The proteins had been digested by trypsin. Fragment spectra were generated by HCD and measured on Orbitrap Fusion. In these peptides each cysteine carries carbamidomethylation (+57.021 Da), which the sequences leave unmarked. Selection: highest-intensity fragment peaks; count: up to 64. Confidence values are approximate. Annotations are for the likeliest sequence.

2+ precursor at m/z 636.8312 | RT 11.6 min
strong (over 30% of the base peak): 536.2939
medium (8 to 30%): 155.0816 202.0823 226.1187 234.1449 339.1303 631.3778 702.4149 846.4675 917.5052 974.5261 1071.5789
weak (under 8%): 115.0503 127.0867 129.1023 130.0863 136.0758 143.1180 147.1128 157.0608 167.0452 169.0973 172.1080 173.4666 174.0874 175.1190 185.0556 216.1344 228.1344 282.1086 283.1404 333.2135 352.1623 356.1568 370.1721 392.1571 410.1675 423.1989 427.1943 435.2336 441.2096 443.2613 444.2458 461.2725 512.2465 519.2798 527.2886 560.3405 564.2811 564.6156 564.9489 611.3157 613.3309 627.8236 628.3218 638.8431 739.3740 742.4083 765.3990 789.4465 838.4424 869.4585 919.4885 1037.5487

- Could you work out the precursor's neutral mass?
  Take the m/z, subtract 1.00728, multiply what remains by 2, and you get 1271.648 Da.

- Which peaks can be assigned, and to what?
  y1+ (147.1128), y2+ (234.1449), y3+ (333.2135), y4+ (461.2725), y5+ (560.3405), y6+ (631.3778), y7+ (702.4149), y8+ (789.4465), y9+ (846.4675), y10+ (917.5052), y11+ (974.5261), y12+ (1071.5789), y12++ (536.2939), b2+ (202.0823), b4+ (356.1568), b5+ (427.1943), y1-H2O+ (129.1023), y1-NH3+ (130.0863), y2-H2O+ (216.1344), y4-H2O+ (443.2613), y4-NH3+ (444.2458), y12-H2O++ (527.2886), b2-NH3+ (185.0556), b3-NH3+ (282.1086), b4-NH3+ (339.1303), b5-NH3+ (410.1675), a2+ (174.0874), precursor-H2O++ (627.8236), precursor-NH3++ (628.3218), internal-PG-CO (127.0867), internal-PG (155.0816), internal-PGA (226.1187), internal-VQ (228.1344), internal-PGAG (283.1404), internal-PGAGS (370.1721), internal-PGAGSA (441.2096)

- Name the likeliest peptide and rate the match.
  1. SNPGAGSAAVQVSK (almost certain, 99%)

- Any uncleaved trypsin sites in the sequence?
  No.

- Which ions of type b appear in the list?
  b2, b4 and b5.

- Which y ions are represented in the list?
  y1, y2, y3, y4, y5, y6, y7, y8, y9, y10, y11 and y12.

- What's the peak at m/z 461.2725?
  The peak at m/z 461.2725 is assigned to y4+, which represents the last 4 residues (QVSK), charge 1+.